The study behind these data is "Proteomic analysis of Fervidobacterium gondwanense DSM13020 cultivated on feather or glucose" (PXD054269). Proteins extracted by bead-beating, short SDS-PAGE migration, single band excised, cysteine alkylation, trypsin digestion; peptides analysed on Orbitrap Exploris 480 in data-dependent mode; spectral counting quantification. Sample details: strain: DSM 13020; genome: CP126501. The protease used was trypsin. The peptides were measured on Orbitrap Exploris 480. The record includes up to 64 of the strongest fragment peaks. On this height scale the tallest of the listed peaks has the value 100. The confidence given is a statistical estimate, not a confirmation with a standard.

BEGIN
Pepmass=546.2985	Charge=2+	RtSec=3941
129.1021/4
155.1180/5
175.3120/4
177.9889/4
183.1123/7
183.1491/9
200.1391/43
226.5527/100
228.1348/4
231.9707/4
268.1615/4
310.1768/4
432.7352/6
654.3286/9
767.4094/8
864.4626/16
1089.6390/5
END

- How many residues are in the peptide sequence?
  Its length is 9 residues.

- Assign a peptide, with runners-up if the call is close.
  NLPIGTWYK
Chance of being right: 0.99

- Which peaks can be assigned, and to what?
  y2 310.1768, y5 654.3286, y6 767.4094, y7 864.4626, y7^2+ 432.7352, b2 228.1348, y1-18 129.1021, a2 200.1391

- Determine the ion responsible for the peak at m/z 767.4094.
  That's y6 at m/z 767.4094, in other words the last 6 residues (IGTWYK), charge 1+.

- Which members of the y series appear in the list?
  y2, y5, y6 and y7.

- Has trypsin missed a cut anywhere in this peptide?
  None present.

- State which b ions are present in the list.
  b2.